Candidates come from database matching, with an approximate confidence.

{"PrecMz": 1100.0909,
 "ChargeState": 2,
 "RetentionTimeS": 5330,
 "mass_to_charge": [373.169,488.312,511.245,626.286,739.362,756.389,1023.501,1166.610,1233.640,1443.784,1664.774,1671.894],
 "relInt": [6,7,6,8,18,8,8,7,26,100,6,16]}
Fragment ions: [(373.169, "SGID internal"), (488.312, "y4"), (511.245, "b6-NH3"), (626.286, "b7-NH3"), (739.362, "b8-NH3"), (756.389, "b8"), (1023.501, "y9"), (1233.640, "y11"), (1443.784, "y13"), (1671.894, "y15")]
Ranking:
1) GNVSGIDIPLPIGSFEDLISR | 90%
Modifications: none
Elemental formula: C98H159N25O32
Calculated monoisotopic mass: 2198.1583 Da
Intensity explained: 94%
Cleavages seen: 5 of 20
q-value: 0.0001
Source protein: ATP-dependent RNA helicase ROK1 (ROK1, P45818)
Location: 106-126

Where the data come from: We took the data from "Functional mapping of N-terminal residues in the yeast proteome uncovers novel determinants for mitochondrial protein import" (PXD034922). The origin of the sample is Saccharomyces cerevisiae. Experimental condition: strain: BY4741; material: cells; genotype: ARD1-protein A tagged; treatment: bait Ard1p (NatA); extract: IgG affinity purification of translating ribosomes (sel-TRAP). Protease used: trypsin. Instrument: Q Exactive (fragmentation by HCD).